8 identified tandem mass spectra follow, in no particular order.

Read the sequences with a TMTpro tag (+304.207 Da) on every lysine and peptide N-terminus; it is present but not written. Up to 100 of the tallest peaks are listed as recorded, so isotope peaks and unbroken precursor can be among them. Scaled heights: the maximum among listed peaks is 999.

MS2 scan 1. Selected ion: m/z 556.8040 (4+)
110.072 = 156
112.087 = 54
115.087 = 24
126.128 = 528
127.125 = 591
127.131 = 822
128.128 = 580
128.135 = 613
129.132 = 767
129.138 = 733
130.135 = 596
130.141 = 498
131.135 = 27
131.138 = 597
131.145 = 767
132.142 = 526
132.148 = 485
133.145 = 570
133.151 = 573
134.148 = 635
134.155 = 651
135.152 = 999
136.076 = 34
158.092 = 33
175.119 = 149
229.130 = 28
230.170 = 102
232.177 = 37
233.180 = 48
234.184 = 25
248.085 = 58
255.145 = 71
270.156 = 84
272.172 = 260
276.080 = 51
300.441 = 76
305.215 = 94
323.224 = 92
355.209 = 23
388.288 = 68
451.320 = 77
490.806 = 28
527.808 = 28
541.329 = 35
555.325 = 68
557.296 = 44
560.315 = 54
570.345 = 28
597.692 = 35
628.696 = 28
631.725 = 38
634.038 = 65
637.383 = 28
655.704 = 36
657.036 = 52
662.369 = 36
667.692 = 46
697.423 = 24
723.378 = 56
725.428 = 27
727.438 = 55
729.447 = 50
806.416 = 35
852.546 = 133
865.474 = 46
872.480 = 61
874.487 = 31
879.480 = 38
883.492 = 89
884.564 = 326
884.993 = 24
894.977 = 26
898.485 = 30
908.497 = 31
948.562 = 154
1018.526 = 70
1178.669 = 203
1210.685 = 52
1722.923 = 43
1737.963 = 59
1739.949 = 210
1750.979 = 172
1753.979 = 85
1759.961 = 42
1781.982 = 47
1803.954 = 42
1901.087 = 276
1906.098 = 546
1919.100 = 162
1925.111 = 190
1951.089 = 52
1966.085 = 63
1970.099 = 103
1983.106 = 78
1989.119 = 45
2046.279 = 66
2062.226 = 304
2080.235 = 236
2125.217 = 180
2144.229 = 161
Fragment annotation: 175.119: y1 | 272.172: y2 | 948.562: y5 | 852.546: b2 | 490.806: b3++ | 158.092: y1-NH3 | 255.145: y2-NH3 | 355.209: y3-CH4SO | 884.564: y5-CH4SO | 1178.669: b5-H3PO4 | 112.087: immonium R-NH3 | 305.215: intact tag | 126.128: reporter | 127.125: reporter | 127.131: reporter | 128.128: reporter | 128.135: reporter | 129.132: reporter | 129.138: reporter | 130.135: reporter | 130.141: reporter | 131.135: reporter | 131.138: reporter | 131.145: reporter | 132.142: reporter | 132.148: reporter | 133.145: reporter | 133.151: reporter | 134.148: reporter | 134.155: reporter | 135.152: reporter
Top hit: KDQES(ph)PKM(ox)PR (confidence 90%)
Matched intensity: 70%

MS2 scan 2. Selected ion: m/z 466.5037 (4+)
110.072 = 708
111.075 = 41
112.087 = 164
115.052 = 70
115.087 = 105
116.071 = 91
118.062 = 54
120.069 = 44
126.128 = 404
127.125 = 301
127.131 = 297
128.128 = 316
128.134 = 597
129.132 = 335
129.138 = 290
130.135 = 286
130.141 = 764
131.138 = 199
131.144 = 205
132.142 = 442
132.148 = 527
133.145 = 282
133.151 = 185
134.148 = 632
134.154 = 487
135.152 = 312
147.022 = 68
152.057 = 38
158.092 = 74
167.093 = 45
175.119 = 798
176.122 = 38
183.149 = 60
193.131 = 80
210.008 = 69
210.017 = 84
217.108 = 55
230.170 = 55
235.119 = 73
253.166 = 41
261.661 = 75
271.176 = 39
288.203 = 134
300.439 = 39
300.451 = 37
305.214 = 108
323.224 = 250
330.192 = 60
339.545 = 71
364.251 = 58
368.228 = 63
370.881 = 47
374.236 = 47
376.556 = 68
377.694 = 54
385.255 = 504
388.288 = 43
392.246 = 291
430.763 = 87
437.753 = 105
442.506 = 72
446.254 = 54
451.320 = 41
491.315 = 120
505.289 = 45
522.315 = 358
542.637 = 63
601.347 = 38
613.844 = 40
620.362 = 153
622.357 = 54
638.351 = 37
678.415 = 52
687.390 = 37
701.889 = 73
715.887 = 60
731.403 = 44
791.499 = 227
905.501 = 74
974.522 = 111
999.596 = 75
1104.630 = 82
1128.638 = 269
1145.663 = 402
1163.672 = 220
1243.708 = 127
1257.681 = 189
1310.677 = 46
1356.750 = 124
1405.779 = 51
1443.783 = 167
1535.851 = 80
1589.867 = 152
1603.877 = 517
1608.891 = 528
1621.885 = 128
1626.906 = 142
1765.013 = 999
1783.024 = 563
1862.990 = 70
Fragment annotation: 175.119: y1 | 288.203: y2 | 385.255: y3 | 193.131: y3++ | 522.315: y4 | 261.661: y4++ | 678.415: y5 | 791.499: y6 | 392.246: b1 | 491.315: b2 | 620.362: b3 | 905.501: b5 | 158.092: y1-NH3 | 271.176: y2-NH3 | 368.228: y3-NH3 | 505.289: y4-NH3 | 430.763: y7-H3PO4++ | 1145.663: y9-H3PO4 | 687.390: y11-H3PO4++ | 974.522: b6-H3PO4 | 1243.708: b8-H3PO4 | 622.357: b8-H3PO4++ | 364.251: a1 | 1862.990: precursor | 110.072: immonium H | 112.087: immonium R-NH3 | 305.214: intact tag | 126.128: reporter | 127.125: reporter | 127.131: reporter | 128.128: reporter | 128.134: reporter | 129.132: reporter | 129.138: reporter | 130.135: reporter | 130.141: reporter | 131.138: reporter | 131.144: reporter | 132.142: reporter | 132.148: reporter | 133.145: reporter | 133.151: reporter | 134.148: reporter | 134.154: reporter | 135.152: reporter | 111.075: immonium H isotope | 176.122: y1 isotope
Top hit: SVEERS(ph)LRHPLR (confidence 99%)
Matched intensity: 64%

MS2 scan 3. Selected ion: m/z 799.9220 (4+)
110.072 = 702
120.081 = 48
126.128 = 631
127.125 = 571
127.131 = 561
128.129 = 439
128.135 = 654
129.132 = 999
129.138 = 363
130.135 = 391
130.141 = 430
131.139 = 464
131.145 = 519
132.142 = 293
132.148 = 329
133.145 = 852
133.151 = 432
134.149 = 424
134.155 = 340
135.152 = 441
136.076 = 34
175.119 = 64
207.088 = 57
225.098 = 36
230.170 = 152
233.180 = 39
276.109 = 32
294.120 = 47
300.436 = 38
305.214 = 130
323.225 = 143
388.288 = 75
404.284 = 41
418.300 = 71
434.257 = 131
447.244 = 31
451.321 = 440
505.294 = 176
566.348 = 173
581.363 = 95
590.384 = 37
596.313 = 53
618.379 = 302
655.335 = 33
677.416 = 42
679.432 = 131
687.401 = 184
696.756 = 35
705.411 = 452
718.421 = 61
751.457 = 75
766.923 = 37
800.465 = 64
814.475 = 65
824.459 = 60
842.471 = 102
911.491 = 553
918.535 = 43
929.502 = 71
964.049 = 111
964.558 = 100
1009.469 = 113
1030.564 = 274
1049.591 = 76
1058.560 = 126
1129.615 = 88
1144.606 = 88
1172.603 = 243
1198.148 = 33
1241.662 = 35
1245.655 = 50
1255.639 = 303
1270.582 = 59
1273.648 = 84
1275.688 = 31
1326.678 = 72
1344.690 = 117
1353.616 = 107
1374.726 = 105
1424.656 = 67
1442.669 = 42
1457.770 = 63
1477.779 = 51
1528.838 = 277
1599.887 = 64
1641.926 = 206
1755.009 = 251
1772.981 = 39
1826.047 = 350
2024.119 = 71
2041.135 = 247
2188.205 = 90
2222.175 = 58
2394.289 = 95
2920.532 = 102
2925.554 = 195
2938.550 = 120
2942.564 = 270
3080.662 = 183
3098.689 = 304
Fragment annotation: 451.321: y1 | 566.348: y2 | 679.432: y3 | 1049.591: y7 | 1275.688: y9 | 1528.838: y11 | 1641.926: y12 | 1755.009: y13 | 1826.047: y14 | 964.049: y15++ | 2041.135: y16 | 2188.205: y17 | 434.257: b1 | 505.294: b2 | 618.379: b3 | 705.411: b4 | 842.471: b5 | 1009.469: b6 | 1270.582: b8 | 1442.669: b10 | 2024.119: y16-NH3 | 2394.289: y19-H3PO4 | 687.401: b4-H2O | 824.459: b5-H2O | 911.491: b6-H3PO4 | 1058.560: b7-H3PO4 | 1172.603: b8-H3PO4 | 1273.648: b9-H3PO4 | 1353.616: b9-H2O | 1344.690: b10-H3PO4 | 1424.656: b10-H2O | 1457.770: b11-H3PO4 | 590.384: a3 | 677.416: a4 | 814.475: a5 | 207.088: internal-SH-H2O | 225.098: internal-SH | 110.072: immonium H | 120.081: immonium F | 305.214: intact tag | 126.128: reporter | 127.125: reporter | 127.131: reporter | 128.129: reporter | 128.135: reporter | 129.132: reporter | 129.138: reporter | 130.135: reporter | 130.141: reporter | 131.139: reporter | 131.145: reporter | 132.142: reporter | 132.148: reporter | 133.145: reporter | 133.151: reporter | 134.149: reporter | 134.155: reporter | 135.152: reporter | 964.558: y15++ isotope
Top hit: EALSHS(ph)FNTAIIPRPEGNAQLDK (confidence 98%)
Matched intensity: 81%

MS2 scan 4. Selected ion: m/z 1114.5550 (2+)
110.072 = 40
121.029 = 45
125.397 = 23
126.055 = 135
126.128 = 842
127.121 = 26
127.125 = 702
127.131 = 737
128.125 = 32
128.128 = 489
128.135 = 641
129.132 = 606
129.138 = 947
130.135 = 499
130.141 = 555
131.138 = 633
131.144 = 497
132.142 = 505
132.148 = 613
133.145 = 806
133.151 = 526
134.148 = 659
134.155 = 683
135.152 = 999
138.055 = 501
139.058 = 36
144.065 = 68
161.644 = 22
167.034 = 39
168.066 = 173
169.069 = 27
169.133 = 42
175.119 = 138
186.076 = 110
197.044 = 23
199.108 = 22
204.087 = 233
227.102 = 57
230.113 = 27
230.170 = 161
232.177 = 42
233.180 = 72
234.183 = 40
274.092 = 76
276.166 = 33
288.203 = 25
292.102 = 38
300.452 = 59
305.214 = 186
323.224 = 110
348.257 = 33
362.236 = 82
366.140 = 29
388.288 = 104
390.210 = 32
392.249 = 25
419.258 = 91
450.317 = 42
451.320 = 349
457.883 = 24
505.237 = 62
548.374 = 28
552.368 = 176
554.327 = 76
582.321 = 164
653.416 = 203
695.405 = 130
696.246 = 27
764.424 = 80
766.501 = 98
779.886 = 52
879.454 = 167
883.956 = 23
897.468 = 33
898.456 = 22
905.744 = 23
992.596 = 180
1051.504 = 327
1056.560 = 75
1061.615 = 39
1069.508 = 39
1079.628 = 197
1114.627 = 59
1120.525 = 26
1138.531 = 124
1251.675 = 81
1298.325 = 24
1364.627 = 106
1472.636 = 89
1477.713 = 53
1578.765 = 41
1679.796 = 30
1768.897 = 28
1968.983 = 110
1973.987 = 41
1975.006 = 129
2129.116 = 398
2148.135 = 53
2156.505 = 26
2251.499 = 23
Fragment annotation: 451.320: y1 | 552.368: y2 | 653.416: y3 | 766.501: y4 | 992.596: y6 | 1079.628: y7 | 1251.675: y9 | 362.236: b1 | 419.258: b2 | 582.321: b3 | 695.405: b4 | 1061.615: y7-H2O | 1768.897: y14-H3PO4 | 764.424: b5-H3PO4 | 879.454: b6-H3PO4 | 1051.504: b8-H3PO4 | 1138.531: b9-H3PO4 | 1364.627: b11-H3PO4 | 1477.713: b12-H3PO4 | 1578.765: b13-H3PO4 | 1679.796: b14-H3PO4 | 554.327: a3 | 305.214: intact tag | 126.128: reporter | 127.121: reporter | 127.125: reporter | 127.131: reporter | 128.125: reporter | 128.128: reporter | 128.135: reporter | 129.132: reporter | 129.138: reporter | 130.135: reporter | 130.141: reporter | 131.138: reporter | 131.144: reporter | 132.142: reporter | 132.148: reporter | 133.145: reporter | 133.151: reporter | 134.148: reporter | 134.155: reporter | 135.152: reporter
Top hit: GGYLS(ph)DGDSPELTTK (confidence 98%)
Matched intensity: 79%

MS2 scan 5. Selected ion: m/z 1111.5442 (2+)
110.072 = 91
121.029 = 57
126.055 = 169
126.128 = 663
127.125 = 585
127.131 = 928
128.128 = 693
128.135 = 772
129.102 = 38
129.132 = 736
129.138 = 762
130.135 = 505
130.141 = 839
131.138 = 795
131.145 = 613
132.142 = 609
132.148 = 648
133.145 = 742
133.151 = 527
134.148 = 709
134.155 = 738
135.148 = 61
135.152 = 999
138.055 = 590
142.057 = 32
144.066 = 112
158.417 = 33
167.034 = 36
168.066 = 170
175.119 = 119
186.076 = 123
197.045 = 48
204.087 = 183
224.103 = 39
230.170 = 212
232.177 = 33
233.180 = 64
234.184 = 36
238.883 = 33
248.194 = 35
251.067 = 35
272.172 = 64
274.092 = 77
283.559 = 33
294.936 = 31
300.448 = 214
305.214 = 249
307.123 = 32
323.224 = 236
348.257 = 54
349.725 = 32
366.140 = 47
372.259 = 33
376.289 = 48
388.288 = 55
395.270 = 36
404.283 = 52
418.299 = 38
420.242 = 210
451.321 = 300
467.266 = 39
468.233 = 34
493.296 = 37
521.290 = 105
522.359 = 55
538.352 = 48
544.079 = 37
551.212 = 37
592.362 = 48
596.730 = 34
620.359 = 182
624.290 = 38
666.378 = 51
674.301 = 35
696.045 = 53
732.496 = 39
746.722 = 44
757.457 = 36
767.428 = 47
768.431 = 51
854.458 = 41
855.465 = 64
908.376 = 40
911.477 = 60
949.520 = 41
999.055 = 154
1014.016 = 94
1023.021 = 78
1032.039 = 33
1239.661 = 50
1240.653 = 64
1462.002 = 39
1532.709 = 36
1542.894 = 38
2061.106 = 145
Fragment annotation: 451.321: y1 | 522.359: y2 | 420.242: b1 | 521.290: b2 | 620.359: b3 | 767.428: b4 | 854.458: b5 | 911.477: b6 | 1239.661: b10 | 493.296: a2 | 592.362: a3 | 305.214: intact tag | 126.128: reporter | 127.125: reporter | 127.131: reporter | 128.128: reporter | 128.135: reporter | 129.132: reporter | 129.138: reporter | 130.135: reporter | 130.141: reporter | 131.138: reporter | 131.145: reporter | 132.142: reporter | 132.148: reporter | 133.145: reporter | 133.151: reporter | 134.148: reporter | 134.155: reporter | 135.148: reporter | 135.152: reporter
Top hit: DTVFSGVTGAM(ox)S(ph)M(ox)AK (confidence 85%); DTVFSGVT(ph)GAM(ox)SM(ox)AK (confidence 10%)
Matched intensity: 75%

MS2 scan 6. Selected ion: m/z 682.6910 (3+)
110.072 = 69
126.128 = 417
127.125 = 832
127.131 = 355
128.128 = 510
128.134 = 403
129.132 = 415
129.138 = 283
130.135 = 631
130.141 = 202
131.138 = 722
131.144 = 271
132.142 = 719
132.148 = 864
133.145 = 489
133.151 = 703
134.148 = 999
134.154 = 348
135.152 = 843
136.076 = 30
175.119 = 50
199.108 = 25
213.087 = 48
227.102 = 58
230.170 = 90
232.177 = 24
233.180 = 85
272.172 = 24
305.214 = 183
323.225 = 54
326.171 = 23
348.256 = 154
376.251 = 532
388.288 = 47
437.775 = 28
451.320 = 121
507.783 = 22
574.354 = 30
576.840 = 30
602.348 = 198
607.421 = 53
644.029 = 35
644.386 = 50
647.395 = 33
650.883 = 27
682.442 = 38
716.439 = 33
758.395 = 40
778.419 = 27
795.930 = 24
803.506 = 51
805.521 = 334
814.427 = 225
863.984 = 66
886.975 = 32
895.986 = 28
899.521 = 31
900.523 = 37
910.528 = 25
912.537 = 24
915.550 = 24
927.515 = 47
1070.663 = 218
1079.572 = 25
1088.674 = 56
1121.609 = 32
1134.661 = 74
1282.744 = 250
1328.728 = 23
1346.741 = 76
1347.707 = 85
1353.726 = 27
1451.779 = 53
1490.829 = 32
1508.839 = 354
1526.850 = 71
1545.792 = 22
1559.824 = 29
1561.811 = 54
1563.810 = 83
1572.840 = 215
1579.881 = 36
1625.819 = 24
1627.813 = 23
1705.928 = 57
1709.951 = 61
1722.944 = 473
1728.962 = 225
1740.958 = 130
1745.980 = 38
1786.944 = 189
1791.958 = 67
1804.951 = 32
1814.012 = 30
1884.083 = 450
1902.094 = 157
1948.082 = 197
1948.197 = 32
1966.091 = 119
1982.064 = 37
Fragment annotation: 451.320: y1 | 607.421: y2 | 805.521: y4 | 376.251: b1 | 602.348: b3 | 814.427: b5 | 927.515: b6 | 437.775: y5-H3PO4++ | 1134.661: y7-H3PO4 | 1346.741: y9-H3PO4 | 1572.840: y11-H3PO4 | 348.256: a1 | 574.354: a3 | 899.521: a6 | 326.171: internal-PDL | 305.214: intact tag | 126.128: reporter | 127.125: reporter | 127.131: reporter | 128.128: reporter | 128.134: reporter | 129.132: reporter | 129.138: reporter | 130.135: reporter | 130.141: reporter | 131.138: reporter | 131.144: reporter | 132.142: reporter | 132.148: reporter | 133.145: reporter | 133.151: reporter | 134.148: reporter | 134.154: reporter | 135.152: reporter
Top hit: APEPDLM(ox)S(ph)PTRK (confidence 99%)
Matched intensity: 71%

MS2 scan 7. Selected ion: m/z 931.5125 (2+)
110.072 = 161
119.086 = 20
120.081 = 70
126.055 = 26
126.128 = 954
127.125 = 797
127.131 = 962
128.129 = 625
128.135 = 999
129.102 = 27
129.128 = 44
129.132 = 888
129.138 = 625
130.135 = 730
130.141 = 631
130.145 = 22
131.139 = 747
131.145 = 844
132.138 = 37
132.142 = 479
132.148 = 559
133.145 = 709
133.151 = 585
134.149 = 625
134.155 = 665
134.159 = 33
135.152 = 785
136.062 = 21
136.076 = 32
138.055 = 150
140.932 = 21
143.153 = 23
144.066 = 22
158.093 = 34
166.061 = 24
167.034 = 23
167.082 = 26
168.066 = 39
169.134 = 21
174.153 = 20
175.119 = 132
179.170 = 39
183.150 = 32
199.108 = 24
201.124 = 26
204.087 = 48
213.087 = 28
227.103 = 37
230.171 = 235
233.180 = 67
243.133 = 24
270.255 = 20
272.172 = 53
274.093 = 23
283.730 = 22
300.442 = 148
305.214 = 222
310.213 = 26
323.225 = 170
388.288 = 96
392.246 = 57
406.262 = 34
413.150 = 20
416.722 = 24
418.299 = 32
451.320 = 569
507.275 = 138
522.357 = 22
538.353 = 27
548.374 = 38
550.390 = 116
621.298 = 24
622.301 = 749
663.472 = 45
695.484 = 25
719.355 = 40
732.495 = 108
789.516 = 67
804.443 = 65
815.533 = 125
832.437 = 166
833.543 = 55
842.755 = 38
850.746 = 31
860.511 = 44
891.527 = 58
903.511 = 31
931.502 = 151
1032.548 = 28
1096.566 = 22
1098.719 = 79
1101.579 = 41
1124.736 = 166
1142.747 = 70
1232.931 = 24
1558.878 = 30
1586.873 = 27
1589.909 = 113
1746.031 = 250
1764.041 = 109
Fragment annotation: 451.320: y1 | 550.390: y2 | 663.472: y3 | 392.246: b1 | 507.275: b2 | 622.301: b3 | 719.355: b4 | 832.437: b5 | 1032.548: b7 | 732.495: y4-H3PO4 | 833.543: y5-H3PO4 | 1142.747: y8-H3PO4 | 1101.579: b8-H3PO4 | 804.443: a5 | 310.213: internal-PIV | 305.214: intact tag | 126.128: reporter | 127.125: reporter | 127.131: reporter | 128.129: reporter | 128.135: reporter | 129.128: reporter | 129.132: reporter | 129.138: reporter | 130.135: reporter | 130.141: reporter | 130.145: reporter | 131.139: reporter | 131.145: reporter | 132.138: reporter | 132.142: reporter | 132.148: reporter | 133.145: reporter | 133.151: reporter | 134.149: reporter | 134.155: reporter | 134.159: reporter | 135.152: reporter
Top hit: SDDPIVTS(ph)LVK (confidence 98%)
Matched intensity: 82%

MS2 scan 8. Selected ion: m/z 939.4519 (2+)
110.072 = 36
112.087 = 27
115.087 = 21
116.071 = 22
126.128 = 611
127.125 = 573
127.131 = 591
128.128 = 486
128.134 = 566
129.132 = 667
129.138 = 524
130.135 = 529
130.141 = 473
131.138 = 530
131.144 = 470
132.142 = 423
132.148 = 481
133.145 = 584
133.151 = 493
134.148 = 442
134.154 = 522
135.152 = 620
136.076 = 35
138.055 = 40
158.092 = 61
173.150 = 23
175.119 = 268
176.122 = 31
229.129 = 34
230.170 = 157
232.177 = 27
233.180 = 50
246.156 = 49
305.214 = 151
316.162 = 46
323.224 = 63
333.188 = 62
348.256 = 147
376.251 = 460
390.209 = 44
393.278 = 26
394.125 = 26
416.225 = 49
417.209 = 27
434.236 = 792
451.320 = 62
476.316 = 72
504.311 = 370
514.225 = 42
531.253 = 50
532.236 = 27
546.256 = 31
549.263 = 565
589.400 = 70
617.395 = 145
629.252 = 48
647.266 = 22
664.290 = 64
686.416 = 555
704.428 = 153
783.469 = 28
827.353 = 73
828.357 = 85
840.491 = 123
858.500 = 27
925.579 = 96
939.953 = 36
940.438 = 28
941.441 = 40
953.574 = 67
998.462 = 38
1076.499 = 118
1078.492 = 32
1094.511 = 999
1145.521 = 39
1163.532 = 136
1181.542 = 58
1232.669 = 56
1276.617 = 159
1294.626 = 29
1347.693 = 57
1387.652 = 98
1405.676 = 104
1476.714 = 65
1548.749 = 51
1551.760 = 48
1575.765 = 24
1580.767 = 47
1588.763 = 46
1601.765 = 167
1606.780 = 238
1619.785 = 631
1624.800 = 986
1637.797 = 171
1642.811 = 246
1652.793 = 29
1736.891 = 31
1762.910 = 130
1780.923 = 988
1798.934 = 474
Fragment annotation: 175.119: y1 | 246.156: y2 | 333.188: y3 | 434.236: y4 | 549.263: y5 | 664.290: y6 | 827.353: y7 | 1094.511: y10 | 376.251: b1 | 504.311: b2 | 617.395: b3 | 158.092: y1-NH3 | 229.129: y2-NH3 | 316.162: y3-NH3 | 416.225: y4-H2O | 417.209: y4-NH3 | 531.253: y5-H2O | 532.236: y5-NH3 | 647.266: y6-NH3 | 1076.499: y10-H2O | 1163.532: y11-H3PO4 | 1276.617: y12-H3PO4 | 686.416: b4-H3PO4 | 783.469: b5-H3PO4 | 840.491: b6-H3PO4 | 953.574: b7-H3PO4 | 348.256: a1 | 476.316: a2 | 589.400: a3 | 394.125: internal-YDD | 546.256: internal-PGIYD | 112.087: immonium R-NH3 | 136.076: immonium Y | 305.214: intact tag | 126.128: reporter | 127.125: reporter | 127.131: reporter | 128.128: reporter | 128.134: reporter | 129.132: reporter | 129.138: reporter | 130.135: reporter | 130.141: reporter | 131.138: reporter | 131.144: reporter | 132.142: reporter | 132.148: reporter | 133.145: reporter | 133.151: reporter | 134.148: reporter | 134.154: reporter | 135.152: reporter | 176.122: y1 isotope
Top hit: AQLS(ph)PGIYDDTSAR (confidence 99%)
Matched intensity: 72%

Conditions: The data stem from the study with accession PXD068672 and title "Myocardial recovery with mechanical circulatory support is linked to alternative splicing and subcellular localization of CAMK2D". The sample is from Homo sapiens. Digestion enzyme: trypsin. Measured on Q Exactive HF-X. Fragment peaks have been charge-reduced to 1+ wherever their charge could be determined.